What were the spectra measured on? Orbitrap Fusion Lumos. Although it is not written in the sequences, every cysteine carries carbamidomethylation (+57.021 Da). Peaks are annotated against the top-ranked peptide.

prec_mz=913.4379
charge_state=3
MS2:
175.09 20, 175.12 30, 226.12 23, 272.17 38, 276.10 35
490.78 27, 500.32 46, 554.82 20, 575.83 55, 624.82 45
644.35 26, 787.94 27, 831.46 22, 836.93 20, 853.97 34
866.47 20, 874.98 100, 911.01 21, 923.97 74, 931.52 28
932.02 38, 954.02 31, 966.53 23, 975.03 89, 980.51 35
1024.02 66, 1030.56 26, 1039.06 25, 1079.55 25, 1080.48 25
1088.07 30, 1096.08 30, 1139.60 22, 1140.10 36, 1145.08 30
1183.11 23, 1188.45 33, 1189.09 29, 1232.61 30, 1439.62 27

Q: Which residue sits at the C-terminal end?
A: R (arginine).

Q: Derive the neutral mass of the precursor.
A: Using (m/z − 1.00728) × 3, the mass is 2737.292 Da.

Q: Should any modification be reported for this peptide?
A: Yes - oxidation on M3 and phosphorylation on T20.

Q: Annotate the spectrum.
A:
175.12,y1
276.10,b3
490.78,y8-H3PO4 2+
575.83,y10-H3PO4 2+
624.82,y10 2+
644.35,y5
787.94,y14-H3PO4 2+
831.46,y15-H3PO4 2+
836.93,y14 2+
874.98,y16-H3PO4 2+
923.97,y16 2+
931.52,y17-H3PO4 2+
932.02,y17-H3PO4 2+ isotope
975.03,y18-H3PO4 2+
980.51,y17 2+
1024.02,y18 2+
1039.06,y19-H3PO4 2+
1079.55,y19-NH3 2+
1096.08,y20-H3PO4 2+
1139.60,y21-H3PO4 2+
1140.10,y21-H3PO4 2+ isotope
1145.08,y20 2+
1183.11,y22-H3PO4 2+

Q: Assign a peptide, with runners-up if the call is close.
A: AGM(ox)SSNQSISSPVLDAVPRT(ph)PSRER (90%); AGM(ox)SSNQSISSPVLDAVPRTPS(ph)RER (10%)
The site of the modification is ambiguous.

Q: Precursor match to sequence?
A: The expected m/z is 913.4358, making the error +2.3 ppm.

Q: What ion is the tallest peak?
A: The m/z 874.98 peak is y16-H3PO4 2+, meaning the last 16 residues (SSPVLDAVPRTPSRER), charge 2+ after loss of phosphoric acid.

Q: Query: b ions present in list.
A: b3.